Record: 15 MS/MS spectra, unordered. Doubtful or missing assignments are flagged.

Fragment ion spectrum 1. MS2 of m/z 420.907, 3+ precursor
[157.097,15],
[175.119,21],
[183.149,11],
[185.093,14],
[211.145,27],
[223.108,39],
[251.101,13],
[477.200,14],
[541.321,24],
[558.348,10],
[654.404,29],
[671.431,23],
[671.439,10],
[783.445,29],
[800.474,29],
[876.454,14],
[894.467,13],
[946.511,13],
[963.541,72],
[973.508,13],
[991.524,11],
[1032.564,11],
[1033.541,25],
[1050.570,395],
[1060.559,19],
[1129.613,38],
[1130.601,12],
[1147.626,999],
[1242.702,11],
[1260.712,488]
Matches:
  LPSTPVFTSRR (0.85)
Bonds covered: 4 of 10; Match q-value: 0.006; Precursor neutral mass: 1259.699 Da
Peak labels: PS-CO internal (157.097), y(1)+ (175.119), a(2)+ (183.149), PS internal (185.093), b(2)+ (211.145), y(8)-NH3+ (946.511), y(8)+ (963.541), y(9)-H2O+ (1032.564), y(9)-NH3+ (1033.541), y(9)+ (1050.570), y(10)-H2O+ (1129.613), y(10)-NH3+ (1130.601), y(10)+ (1147.626), parent+ (1260.712)

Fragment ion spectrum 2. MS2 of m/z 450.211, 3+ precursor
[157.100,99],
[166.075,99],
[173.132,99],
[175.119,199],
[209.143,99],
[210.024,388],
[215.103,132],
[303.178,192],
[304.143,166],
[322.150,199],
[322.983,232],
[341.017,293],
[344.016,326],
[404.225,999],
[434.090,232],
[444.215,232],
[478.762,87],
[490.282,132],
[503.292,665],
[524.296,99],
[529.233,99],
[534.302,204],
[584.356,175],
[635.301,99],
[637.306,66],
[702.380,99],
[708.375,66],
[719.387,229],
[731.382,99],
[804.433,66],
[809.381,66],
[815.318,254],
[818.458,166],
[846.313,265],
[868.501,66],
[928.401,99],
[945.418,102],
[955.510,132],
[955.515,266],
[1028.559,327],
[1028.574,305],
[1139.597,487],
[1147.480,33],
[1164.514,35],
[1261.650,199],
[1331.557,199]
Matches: no peptide assigned
Precursor neutral mass: 1347.611 Da

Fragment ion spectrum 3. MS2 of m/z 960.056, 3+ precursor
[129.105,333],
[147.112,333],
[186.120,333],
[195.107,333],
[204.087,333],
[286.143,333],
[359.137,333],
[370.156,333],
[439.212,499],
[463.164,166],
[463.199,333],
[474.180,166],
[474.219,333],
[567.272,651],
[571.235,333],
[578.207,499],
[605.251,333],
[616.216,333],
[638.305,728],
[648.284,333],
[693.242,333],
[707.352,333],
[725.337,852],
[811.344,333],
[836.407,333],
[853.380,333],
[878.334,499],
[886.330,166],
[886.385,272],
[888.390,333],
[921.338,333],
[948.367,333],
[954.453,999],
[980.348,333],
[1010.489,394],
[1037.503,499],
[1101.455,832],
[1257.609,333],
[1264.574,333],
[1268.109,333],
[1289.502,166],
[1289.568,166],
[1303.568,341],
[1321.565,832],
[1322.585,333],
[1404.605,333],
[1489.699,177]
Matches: not identified
Precursor neutral mass: 2877.146 Da

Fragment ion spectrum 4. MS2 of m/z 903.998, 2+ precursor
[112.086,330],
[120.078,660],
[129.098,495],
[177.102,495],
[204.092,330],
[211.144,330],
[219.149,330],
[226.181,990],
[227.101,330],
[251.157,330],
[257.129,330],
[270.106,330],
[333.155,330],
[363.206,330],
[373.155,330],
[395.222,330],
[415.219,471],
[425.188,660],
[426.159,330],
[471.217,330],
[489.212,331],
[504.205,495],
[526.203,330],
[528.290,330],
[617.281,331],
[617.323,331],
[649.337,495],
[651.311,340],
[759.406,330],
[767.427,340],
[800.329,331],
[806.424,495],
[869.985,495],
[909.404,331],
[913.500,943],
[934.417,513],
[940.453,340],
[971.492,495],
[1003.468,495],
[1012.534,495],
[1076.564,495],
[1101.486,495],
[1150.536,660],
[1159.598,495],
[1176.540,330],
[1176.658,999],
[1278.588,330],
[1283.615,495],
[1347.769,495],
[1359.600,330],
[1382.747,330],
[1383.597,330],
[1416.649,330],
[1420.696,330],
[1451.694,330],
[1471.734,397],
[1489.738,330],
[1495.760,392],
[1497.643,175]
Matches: no peptide assigned
Precursor neutral mass: 1805.981 Da

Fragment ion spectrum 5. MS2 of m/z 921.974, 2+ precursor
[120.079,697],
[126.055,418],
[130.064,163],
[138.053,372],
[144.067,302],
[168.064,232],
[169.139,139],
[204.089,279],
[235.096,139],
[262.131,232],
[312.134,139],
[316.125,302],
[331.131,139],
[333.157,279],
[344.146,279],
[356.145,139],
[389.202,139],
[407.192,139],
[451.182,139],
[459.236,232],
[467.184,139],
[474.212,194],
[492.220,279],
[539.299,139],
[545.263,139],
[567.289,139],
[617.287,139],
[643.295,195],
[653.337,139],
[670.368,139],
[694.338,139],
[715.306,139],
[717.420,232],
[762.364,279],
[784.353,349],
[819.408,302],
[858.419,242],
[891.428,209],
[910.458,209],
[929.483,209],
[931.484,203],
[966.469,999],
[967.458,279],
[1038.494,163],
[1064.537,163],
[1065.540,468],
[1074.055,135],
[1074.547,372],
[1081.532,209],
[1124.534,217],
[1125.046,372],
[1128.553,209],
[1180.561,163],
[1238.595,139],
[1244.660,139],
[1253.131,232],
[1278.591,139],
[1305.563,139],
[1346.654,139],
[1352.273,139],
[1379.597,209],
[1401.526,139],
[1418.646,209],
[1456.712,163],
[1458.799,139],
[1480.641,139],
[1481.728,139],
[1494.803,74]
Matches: no reliable match
Precursor neutral mass: 1841.933 Da

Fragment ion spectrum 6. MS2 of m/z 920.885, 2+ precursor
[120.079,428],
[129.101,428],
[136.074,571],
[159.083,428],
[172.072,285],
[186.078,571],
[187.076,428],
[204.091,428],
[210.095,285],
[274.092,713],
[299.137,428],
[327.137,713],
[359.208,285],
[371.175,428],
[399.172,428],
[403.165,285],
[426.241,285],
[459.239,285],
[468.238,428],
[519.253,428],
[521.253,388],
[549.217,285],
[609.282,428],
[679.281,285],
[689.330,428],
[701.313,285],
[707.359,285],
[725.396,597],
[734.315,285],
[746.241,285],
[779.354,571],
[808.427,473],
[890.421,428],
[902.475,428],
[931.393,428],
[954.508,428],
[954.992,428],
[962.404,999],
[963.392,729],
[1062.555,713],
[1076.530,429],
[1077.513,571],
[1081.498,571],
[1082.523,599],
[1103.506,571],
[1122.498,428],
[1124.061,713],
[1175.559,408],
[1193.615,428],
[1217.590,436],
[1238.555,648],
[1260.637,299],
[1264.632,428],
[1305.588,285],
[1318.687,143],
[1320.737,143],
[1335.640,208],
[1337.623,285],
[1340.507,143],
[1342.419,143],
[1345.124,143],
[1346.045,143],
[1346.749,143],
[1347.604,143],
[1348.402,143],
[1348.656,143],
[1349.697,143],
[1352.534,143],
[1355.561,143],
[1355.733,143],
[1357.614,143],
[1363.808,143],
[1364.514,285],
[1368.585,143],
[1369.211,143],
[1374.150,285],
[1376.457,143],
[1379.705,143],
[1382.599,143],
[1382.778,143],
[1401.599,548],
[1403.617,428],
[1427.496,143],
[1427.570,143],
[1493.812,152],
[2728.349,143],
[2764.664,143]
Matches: no confident match
Precursor neutral mass: 1839.755 Da

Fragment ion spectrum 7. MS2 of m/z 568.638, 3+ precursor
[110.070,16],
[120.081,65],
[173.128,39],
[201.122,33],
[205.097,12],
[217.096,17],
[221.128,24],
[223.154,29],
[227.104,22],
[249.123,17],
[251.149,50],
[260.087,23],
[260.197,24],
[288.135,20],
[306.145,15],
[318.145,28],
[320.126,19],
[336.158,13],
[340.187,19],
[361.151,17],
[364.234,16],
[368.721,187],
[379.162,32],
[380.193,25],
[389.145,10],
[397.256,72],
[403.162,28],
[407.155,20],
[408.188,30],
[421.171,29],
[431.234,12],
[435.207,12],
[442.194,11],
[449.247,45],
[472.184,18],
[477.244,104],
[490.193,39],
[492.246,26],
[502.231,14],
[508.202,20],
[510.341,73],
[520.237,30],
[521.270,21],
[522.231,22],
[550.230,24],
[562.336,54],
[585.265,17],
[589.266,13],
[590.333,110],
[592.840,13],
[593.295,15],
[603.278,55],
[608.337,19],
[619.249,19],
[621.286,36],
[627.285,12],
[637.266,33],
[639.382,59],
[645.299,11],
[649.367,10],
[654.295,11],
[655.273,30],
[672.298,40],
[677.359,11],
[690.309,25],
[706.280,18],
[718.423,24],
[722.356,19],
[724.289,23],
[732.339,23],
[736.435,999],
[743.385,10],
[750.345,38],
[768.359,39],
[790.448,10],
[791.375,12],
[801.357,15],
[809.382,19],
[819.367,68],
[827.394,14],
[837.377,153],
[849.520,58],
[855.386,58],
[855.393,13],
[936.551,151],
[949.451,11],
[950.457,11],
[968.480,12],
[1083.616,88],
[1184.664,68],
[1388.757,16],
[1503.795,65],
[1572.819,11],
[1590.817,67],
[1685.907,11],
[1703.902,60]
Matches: none found
Precursor neutral mass: 1702.892 Da

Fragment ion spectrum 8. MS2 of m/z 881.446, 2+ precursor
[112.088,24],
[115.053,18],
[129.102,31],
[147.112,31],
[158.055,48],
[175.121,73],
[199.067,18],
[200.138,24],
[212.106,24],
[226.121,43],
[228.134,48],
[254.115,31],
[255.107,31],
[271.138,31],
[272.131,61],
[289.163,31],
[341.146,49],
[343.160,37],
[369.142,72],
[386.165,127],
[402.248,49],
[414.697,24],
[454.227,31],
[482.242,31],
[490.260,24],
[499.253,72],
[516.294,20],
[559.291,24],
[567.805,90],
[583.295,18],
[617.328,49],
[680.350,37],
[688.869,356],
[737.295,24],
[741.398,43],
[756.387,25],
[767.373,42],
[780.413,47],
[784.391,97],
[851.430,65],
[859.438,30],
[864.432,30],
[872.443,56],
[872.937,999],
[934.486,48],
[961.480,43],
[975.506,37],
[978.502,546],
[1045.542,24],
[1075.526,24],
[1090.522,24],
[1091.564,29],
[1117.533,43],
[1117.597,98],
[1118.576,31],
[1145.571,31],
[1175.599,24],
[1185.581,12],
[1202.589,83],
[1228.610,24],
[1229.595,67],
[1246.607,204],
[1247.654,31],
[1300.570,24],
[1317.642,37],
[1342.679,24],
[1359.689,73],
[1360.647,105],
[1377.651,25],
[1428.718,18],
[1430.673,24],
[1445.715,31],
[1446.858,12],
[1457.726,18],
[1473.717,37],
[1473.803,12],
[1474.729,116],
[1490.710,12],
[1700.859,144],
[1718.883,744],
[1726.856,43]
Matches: no confident match
Precursor neutral mass: 1760.877 Da

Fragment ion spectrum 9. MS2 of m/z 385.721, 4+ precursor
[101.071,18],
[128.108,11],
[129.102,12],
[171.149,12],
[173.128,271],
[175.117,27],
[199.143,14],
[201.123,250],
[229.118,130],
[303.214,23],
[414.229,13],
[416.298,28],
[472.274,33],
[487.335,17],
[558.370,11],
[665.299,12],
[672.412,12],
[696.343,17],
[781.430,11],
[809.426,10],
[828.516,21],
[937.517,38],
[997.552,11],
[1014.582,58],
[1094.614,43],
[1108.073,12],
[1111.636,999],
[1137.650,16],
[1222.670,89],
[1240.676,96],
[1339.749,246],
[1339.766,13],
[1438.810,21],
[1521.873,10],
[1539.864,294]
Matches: not identified
Precursor neutral mass: 1538.855 Da

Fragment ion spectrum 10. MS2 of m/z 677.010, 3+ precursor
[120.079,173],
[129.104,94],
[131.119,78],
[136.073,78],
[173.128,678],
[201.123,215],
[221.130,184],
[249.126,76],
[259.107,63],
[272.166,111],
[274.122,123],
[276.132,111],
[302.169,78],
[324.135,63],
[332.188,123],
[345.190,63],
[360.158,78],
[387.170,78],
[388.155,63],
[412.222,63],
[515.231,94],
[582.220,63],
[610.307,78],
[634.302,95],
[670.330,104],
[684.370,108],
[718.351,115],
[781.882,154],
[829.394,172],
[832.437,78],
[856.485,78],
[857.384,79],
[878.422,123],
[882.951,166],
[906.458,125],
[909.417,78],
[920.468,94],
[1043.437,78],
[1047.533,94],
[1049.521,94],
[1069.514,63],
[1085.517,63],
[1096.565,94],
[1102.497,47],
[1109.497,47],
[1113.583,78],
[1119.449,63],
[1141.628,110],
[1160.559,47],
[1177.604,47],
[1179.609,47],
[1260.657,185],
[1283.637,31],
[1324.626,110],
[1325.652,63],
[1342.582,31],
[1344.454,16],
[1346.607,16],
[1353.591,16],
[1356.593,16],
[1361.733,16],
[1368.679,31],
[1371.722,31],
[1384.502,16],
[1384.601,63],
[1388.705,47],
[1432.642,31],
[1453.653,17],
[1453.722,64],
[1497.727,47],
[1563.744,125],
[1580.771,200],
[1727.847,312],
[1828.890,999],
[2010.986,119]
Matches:
  TVTFQQFQEAM[Oxidation]KELGQK (0.40)
Precursor neutral mass: 2028.008 Da
Peak labels: imm F (120.079), a(2)+ (173.128), b(2)+ (201.123), FQ internal (276.132), b(3)+ (302.169), y(3)+ (332.188), y(12)-NH3++ (718.351), y(13)-H2O++ (781.882), y(7)-NH3+ (832.437), y(8)-CH4SO+ (856.485), y(9)+ (1049.521), y(10)-CH4SO+ (1113.583), y(10)-NH3+ (1160.559), y(10)+ (1177.604), y(11)-CH4SO+ (1260.657), y(12)-CH4SO+ (1388.705), y(13)-NH3+ (1563.744), y(13)+ (1580.771), y(14)+ (1727.847), y(15)+ (1828.890)

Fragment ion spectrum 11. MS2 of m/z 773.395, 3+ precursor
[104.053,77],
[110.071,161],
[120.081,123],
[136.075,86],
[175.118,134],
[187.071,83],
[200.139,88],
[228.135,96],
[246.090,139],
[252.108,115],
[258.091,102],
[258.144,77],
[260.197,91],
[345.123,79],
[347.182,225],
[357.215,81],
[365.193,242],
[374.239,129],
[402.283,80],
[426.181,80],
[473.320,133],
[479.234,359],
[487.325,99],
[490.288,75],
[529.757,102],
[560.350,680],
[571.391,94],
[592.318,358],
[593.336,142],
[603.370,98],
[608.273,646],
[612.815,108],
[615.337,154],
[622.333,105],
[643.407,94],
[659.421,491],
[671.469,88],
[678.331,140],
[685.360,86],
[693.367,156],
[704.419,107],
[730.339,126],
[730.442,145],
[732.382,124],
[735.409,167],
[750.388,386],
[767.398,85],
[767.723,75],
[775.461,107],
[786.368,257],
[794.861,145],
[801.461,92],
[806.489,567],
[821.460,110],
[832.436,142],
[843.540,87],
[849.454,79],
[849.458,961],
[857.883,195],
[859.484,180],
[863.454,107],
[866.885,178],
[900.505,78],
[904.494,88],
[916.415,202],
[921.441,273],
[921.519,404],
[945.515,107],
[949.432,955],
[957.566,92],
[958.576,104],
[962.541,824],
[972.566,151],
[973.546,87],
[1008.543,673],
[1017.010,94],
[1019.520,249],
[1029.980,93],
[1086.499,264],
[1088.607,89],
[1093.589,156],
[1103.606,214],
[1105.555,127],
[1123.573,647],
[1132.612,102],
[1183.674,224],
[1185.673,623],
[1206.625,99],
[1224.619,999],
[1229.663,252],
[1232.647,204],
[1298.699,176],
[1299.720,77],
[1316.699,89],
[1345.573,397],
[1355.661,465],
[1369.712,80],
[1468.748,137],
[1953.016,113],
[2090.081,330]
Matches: unidentified
Precursor neutral mass: 2317.163 Da

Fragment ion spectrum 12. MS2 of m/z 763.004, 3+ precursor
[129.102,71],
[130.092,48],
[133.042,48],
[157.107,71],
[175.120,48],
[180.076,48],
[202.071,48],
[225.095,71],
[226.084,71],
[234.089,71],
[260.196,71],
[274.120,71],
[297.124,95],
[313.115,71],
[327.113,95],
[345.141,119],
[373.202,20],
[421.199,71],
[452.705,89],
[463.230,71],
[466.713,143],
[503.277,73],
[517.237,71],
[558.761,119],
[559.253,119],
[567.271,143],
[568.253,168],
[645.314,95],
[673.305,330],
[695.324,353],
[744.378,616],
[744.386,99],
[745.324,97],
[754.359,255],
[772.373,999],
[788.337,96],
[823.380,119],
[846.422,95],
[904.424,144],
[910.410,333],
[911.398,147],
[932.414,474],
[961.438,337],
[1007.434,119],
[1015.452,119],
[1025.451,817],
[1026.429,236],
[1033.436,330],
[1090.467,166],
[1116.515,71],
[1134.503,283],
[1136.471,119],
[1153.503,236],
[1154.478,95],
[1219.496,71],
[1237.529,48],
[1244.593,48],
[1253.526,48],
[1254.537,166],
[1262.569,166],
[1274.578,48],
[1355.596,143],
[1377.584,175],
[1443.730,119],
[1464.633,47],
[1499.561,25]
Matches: no reliable match
Precursor neutral mass: 2285.990 Da

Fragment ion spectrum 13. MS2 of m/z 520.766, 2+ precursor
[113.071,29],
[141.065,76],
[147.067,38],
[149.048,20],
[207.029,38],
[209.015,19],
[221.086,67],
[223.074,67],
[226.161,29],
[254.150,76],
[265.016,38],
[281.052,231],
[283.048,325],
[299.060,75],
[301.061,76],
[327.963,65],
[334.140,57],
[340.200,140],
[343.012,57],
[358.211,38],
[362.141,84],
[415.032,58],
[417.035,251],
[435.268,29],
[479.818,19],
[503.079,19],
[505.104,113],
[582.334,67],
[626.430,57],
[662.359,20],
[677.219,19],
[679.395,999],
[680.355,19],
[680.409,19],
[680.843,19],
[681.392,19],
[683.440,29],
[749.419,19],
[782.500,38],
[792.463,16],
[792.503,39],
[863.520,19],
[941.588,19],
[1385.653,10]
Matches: none found
Precursor neutral mass: 1039.517 Da

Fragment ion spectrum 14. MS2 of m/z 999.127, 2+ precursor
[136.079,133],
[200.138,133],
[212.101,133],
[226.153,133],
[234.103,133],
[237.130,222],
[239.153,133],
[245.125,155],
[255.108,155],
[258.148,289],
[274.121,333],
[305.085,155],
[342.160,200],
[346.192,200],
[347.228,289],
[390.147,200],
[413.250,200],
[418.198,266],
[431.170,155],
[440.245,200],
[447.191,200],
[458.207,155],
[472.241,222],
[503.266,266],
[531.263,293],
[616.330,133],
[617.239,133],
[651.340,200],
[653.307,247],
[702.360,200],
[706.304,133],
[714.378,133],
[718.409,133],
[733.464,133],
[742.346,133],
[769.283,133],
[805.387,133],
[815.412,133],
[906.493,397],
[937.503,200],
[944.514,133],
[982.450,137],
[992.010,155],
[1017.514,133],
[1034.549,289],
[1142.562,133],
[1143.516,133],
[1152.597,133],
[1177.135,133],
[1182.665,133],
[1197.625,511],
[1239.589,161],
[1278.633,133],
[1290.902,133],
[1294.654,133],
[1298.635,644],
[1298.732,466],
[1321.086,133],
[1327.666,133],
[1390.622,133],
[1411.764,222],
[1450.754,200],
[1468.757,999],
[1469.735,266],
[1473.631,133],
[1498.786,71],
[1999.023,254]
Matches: unidentified
Precursor neutral mass: 1996.239 Da

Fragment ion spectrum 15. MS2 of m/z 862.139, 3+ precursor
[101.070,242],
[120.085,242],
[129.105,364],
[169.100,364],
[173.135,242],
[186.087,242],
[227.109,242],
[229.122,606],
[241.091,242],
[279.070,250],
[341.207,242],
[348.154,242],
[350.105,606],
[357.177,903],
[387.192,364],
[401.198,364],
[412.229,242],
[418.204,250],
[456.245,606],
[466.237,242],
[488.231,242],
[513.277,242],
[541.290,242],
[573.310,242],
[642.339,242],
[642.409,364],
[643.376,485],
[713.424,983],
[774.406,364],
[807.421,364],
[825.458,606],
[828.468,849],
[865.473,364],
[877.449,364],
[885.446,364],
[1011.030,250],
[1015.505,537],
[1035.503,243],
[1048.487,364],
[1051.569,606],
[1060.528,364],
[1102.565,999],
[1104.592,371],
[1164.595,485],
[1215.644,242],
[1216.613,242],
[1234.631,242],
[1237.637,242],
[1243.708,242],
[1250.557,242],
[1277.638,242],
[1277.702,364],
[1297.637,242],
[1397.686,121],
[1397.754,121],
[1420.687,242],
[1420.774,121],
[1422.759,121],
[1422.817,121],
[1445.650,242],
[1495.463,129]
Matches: no reliable match
Precursor neutral mass: 2583.395 Da

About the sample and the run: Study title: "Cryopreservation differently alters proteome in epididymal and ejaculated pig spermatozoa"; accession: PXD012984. Origin (species): Sus scrofa domesticus. The study compares the proteome of fresh and frozen-thawed boar spermatozoa taken from the cauda epididymis and from the ejaculate of the same boars, which differ in how well they survive freezing. Four sperm sources (fresh and frozen-thawed, epididymal and ejaculated) were quantified by SWATH with three technical replicates each. Conditions of this sample: material: spermatozoa. Proteins were cut into peptides with trypsin. For these measurements the instrument was TripleTOF 5600.